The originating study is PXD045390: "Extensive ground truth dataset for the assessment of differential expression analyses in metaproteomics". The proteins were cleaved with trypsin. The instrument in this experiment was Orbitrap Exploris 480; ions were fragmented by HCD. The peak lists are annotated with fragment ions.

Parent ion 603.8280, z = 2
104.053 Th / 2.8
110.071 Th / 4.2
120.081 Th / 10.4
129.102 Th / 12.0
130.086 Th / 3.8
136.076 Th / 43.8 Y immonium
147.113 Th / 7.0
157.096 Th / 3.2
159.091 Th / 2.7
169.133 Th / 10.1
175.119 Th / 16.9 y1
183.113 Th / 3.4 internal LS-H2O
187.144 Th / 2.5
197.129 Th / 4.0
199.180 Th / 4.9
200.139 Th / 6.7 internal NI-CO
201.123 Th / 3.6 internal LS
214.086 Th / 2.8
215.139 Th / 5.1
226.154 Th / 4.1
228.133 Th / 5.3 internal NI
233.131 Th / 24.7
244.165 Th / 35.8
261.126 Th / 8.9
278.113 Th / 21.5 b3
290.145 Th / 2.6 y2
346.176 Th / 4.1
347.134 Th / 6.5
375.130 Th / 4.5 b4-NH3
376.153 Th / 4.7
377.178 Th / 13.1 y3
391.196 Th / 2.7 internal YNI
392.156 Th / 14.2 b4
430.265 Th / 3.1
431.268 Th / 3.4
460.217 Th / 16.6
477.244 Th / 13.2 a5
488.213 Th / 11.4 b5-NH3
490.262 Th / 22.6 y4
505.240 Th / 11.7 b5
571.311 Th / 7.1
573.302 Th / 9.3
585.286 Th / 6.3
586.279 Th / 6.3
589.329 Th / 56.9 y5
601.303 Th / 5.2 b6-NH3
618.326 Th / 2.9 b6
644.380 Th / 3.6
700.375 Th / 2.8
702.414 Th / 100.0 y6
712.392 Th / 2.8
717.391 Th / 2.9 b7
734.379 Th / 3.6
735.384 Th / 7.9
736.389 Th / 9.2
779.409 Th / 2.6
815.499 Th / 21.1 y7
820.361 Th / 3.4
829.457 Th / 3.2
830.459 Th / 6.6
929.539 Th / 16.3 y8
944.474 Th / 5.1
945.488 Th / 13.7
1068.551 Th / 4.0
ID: GGYNIIVLSDR
Match confidence: 0.50
Also possible: GGYNILVLSDR (confidence 0.50)
I/L variants: identical fragment masses.